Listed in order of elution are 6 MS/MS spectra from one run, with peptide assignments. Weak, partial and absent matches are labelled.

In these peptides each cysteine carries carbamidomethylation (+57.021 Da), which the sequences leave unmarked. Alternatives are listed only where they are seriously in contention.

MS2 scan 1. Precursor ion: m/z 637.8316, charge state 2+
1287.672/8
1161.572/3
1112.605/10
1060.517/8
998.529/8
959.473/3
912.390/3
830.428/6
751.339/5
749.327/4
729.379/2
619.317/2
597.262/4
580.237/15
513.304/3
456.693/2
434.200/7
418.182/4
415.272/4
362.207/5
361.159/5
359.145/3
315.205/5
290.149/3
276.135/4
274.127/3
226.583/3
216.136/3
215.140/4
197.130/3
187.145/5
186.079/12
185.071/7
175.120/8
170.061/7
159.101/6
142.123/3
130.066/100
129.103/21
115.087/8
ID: ITTETDTPTPAK [good, 90%]
Formula: C54H91N13O22
Measured neutral mass: 1273.649 Da
Termini: one end was not made by the enzyme
Peak annotations: y_3+ at 315.205, y_5+ at 513.304, y_7+ at 729.379, y_8+ at 830.428, y_9+ at 959.473, y_10+ at 1060.517, y_11+ at 1161.572, b_2+ at 215.140, y_1-H2O+ at 129.103, b_2-H2O+ at 197.130, a_2+ at 187.145

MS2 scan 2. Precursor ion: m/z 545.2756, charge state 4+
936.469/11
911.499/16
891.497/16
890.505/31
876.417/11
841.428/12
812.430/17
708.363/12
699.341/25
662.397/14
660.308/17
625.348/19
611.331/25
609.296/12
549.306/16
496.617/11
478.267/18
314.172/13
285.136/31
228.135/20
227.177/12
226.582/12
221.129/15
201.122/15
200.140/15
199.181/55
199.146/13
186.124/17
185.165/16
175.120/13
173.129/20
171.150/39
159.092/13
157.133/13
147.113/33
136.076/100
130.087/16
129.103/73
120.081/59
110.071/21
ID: KSYTEVYALGQYISMSAHK as its M+2 isotope [fair, 75%] / KSYTEVYALGQ(deam)YISMSAHK as its M+1 isotope [speculative, 5%] / anything else [speculative, 20%]
Measured neutral mass: 2177.073 Da (M+2 peak)
Peak annotations (top candidate): y_1+ at 147.113, y_6+ at 660.308, y_8+ at 936.469, b_5+ at 609.296, b_6+ at 708.363, y_1-H2O+ at 129.103, y_1-NH3+ at 130.087, Imm-H at 110.071, Imm-Y at 136.076

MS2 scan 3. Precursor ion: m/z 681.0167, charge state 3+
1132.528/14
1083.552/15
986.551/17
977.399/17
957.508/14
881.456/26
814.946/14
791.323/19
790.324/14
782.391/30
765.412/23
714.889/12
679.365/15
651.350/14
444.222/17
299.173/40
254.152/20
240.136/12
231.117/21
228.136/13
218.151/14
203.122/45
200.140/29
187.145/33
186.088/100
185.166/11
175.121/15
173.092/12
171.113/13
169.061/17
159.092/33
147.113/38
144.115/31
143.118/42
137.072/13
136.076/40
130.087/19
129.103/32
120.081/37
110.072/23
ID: MVASGQVASTGAVVMNYVQK as its M+1 isotope [good, 90%]
Formula: C87H146N24O28S2
Measured neutral mass: 2040.028 Da (M+1 peak)
Peak annotations: y_1+ at 147.113, y_5+ at 651.350, y_6+ at 782.391, y_7+ at 881.456, b_2+ at 231.117, y_1-H2O+ at 129.103, y_1-NH3+ at 130.087, a_2+ at 203.122, internal-GAV at 228.136, internal-QVA at 299.173, Imm-Y at 136.076

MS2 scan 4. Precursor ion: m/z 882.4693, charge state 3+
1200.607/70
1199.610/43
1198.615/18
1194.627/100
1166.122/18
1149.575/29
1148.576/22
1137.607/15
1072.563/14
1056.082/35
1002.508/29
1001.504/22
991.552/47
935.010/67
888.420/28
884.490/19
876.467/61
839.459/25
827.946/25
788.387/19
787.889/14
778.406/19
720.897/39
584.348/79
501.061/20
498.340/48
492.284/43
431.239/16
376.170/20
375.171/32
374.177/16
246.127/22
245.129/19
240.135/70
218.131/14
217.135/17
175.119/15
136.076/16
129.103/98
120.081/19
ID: EKGGYEITIVDASN(deam)GREVIDIIPR [firm, 98%]
Formula: C115H189N31O40
Measured neutral mass: 2644.386 Da
Peak annotations: y_1+ at 175.119, y_4+ at 498.340, y_10++ at 584.348, y_13++ at 720.897, y_14++ at 778.406, y_15++ at 827.946, y_16++ at 884.490, y_17++ at 935.010, y_18++ at 991.552, y_19++ at 1056.082, y_20++ at 1137.607, y_21++ at 1166.122, y_22++ at 1194.627, y_23+++ at 839.459, b_2-H2O+ at 240.135, b_10-H2O+ at 1072.563, precursor-H2O+++ at 876.467, Imm-Y at 136.076

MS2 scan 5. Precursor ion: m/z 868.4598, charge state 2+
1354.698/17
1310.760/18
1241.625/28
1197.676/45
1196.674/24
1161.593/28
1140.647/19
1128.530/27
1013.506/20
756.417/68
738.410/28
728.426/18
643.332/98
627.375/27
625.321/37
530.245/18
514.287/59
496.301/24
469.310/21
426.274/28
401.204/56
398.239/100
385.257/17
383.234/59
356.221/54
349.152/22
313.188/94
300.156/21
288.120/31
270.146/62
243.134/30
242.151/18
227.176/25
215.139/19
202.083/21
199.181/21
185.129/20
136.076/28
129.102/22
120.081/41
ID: no peptide assigned
Measured neutral mass: 1734.905 Da

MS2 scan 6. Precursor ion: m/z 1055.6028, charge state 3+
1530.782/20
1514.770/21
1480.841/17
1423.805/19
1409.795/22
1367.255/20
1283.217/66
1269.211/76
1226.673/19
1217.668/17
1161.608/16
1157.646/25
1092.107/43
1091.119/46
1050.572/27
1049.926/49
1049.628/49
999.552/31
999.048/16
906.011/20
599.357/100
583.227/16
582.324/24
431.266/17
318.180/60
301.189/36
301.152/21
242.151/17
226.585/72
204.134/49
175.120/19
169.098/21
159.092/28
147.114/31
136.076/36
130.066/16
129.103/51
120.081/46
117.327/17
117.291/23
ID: NWLRRDLNVVGFGLIGWLAPSSIPAINGK as its M+1 isotope [good, 90%]
Formula: C147H231N41O37
Measured neutral mass: 3163.787 Da (M+1 peak)
Peak annotations: y_1+ at 147.114, y_2+ at 204.134, y_3+ at 318.180, y_4+ at 431.266, y_6+ at 599.357, b_16++ at 906.011, b_17++ at 999.048, b_19++ at 1091.119, b_22++ at 1226.673, b_23++ at 1283.217, b_25++ at 1367.255, b_26++ at 1423.805, b_27++ at 1480.841, y_1-H2O+ at 129.103, y_3-NH3+ at 301.152, y_6-NH3+ at 582.324, b_8-H2O+ at 1050.572, b_22-H2O++ at 1217.668, internal-AP at 169.098, Imm-F at 120.081, Imm-W at 159.092, b_17++ isotope at 999.552

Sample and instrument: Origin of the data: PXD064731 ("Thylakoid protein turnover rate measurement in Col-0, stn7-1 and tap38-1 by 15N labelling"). This one is from Arabidopsis thaliana. Sample details: strain: Col-0; genotype: wild type; treatment: 15N metabolic labelling. Protein digestion was performed with trypsin. For these measurements the instrument was Orbitrap Exploris 240 and fragmentation was done by HCD.